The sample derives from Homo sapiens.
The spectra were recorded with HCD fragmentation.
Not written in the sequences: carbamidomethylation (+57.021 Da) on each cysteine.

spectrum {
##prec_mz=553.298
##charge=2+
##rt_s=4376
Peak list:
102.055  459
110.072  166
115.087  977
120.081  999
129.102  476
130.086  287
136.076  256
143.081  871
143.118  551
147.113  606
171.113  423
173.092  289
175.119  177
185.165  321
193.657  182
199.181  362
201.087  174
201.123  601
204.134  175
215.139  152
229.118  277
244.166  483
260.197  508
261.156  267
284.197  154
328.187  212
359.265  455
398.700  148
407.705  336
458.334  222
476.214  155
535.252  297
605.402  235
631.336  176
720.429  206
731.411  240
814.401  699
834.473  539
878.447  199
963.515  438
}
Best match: AAENDFVVLK 99%
Modified residues: none
Elemental formula: C50H80N12O16
Explained intensity: 54%
Protein: Keratin, type II cytoskeletal 4 (KRT4, P19013)
Residues: 236-245
Taxon: Homo sapiens
Measured neutral mass: 1104.581 Da
Interpreted peaks:
mz,ion
102.055,imm. E
115.087,a2
120.081,imm. F
129.102,y1-H2O
130.086,y1-NH3
143.081,b2
147.113,y1
173.092,int(AE-CO)
201.087,int(AE)
260.197,y2
359.265,y3
458.334,y4
476.214,int(NDFV)
605.402,y5
720.429,y6
834.473,y7
963.515,y8